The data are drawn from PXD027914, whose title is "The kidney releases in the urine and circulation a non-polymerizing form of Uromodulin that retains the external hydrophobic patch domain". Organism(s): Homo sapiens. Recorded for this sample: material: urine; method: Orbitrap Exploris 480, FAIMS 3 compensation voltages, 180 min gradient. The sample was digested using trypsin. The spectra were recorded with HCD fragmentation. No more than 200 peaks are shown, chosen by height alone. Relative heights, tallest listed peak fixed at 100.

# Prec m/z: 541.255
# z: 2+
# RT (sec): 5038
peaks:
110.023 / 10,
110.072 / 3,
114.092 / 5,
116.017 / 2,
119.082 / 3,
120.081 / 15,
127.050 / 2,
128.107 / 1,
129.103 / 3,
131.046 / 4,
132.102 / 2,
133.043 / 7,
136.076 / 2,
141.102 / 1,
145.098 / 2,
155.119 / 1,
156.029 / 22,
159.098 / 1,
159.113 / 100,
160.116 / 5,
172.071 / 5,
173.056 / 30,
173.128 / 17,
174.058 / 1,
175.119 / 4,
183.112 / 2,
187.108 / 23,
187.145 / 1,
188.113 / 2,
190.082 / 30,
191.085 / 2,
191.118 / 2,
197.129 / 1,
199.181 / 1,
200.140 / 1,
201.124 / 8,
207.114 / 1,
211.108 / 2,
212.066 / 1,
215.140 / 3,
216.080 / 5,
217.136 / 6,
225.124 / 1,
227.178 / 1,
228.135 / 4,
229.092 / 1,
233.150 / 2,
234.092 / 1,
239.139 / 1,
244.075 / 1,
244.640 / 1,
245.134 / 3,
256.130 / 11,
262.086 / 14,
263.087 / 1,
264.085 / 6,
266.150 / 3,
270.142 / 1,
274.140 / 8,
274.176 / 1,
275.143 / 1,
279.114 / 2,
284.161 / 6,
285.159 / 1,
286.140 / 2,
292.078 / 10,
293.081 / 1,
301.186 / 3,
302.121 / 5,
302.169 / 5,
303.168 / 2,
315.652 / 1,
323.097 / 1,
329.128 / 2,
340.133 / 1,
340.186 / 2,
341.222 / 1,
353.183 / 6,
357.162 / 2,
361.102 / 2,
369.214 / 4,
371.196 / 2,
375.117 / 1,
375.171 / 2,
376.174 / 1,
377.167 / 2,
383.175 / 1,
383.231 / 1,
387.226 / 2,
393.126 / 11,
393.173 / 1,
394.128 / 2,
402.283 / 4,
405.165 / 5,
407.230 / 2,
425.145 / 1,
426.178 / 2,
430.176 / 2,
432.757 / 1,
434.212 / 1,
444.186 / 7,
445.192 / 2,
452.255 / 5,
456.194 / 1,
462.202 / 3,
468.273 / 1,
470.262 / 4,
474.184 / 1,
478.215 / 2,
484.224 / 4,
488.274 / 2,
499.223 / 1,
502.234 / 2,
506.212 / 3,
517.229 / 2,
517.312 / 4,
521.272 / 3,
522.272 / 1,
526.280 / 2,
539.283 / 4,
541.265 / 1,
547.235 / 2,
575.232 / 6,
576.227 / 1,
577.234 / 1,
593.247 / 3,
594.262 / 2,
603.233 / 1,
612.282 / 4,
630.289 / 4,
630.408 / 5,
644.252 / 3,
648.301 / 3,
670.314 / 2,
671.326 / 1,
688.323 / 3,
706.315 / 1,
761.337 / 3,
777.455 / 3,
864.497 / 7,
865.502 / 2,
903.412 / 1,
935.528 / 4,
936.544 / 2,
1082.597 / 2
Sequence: SVSLTC(cam)MING [99%]
PTMs: carbamidomethylation on C6 | Formula: C43H76N12O16S2 | Explained intensity: 60%
Fragment ions: y2 = 190.082; y4 = 434.212; b2 = 187.108; b3 = 274.140; b4 = 387.226; b5 = 488.274; b6 = 648.301; y2-H2O = 172.071; y2-NH3 = 173.056; y3-NH3 = 286.140; b3-H2O = 256.130; b4-H2O = 369.214; b5-H2O = 470.262; b6-H2O = 630.289; b7-H2O = 761.337; a2 = 159.113; internal SL-CO = 173.128; internal SL-H2O = 183.112; internal LT-CO = 187.145; internal LT-H2O = 197.129; internal IN-CO = 200.140; internal SL = 201.124; internal LT = 215.140; internal MI-CO = 217.136; internal IN = 228.135; internal TC(cam)-CO = 234.092; internal TC(cam)-H2O = 244.075; internal MI = 245.134; internal TC(cam) = 262.086; internal C(cam)M-CO = 264.085; internal SLT-H2O = 284.161; internal C(cam)M = 292.078; internal SLT = 302.169; internal LTC(cam)-H2O = 357.162; internal TC(cam)M-H2O = 375.117; internal LTC(cam) = 375.171; internal TC(cam)M = 393.126; internal C(cam)MI = 405.165; internal SLTC(cam) = 462.202; internal LTC(cam)M = 506.212; Imm-C(cam) = 133.043; a2 iso1 = 160.116; y2-NH3 iso1 = 174.058; b2 iso1 = 188.113; y2 iso1 = 191.085; internal TC(cam) iso1 = 263.087; b3 iso1 = 275.143; internal C(cam)M iso1 = 293.081; internal LTC(cam) iso1 = 376.174; internal TC(cam)M iso1 = 394.128